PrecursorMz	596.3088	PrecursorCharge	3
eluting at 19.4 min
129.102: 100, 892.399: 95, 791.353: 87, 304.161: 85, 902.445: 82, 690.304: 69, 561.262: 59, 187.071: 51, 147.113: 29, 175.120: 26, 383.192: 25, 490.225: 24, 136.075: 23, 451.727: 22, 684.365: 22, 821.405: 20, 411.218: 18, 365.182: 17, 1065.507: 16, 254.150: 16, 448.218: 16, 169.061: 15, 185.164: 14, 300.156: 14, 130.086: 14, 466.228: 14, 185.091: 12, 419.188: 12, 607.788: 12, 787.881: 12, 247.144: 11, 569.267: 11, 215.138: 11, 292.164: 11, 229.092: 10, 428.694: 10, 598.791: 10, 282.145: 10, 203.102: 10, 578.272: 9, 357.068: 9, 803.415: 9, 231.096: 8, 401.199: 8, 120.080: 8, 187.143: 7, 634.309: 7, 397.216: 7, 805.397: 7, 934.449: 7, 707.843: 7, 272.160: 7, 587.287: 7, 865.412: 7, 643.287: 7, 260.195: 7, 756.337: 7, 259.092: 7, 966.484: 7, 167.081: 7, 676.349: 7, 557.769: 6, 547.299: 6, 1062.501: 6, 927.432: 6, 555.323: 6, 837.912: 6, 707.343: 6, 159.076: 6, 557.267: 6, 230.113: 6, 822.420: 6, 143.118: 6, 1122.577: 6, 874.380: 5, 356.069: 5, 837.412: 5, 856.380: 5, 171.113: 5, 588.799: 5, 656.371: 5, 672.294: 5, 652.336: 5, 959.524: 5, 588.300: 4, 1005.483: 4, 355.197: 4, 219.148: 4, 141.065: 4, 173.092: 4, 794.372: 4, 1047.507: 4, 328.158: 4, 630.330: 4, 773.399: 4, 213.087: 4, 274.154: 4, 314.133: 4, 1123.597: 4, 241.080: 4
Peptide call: RIVGEEHYETAQQVK
P(correct): 85%
Modified residues: none | Molecular formula: C77H123N23O26 | Precursor error: +2.0 ppm | Explained intensity: 19% | Cleavages seen: 8 of 14 | Measured neutral mass: 1785.905 Da | Residues the ladder does not order: R1-E5, A11-Q12, Q13-V14
Peak labels: 129.102: y1-H2O; 147.113: y1; 136.075: imm Y; 684.365: b6; 411.218: b7^2; 130.086: y1-NH3; 607.788: b10^2; 598.791: b10-H2O^2; 803.415: y7; 634.309: b11-H2O^2; 707.843: b12^2+i; 966.484: y8; 557.769: b9^2+i; 555.323: b5; 707.343: b12^2; 557.267: b9^2; 656.371: y6-H2O

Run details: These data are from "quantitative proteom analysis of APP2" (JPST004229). The sample was taken from Arabidopsis thaliana. The study examines how Rubisco large subunit (RbcL) in Arabidopsis is processed at its N-terminus by chloroplast aminopeptidases (MetAP1C, AMPP2) and the acetyltransferase GNAT7. It asks how disrupting this pathway affects Rubisco assembly, stimulation and stability. This dataset is a quantitative proteome analysis related to AMPP2. Enzymatic digestion was performed using trypsin. Run on Orbitrap Exploris 480, fragmented with HCD.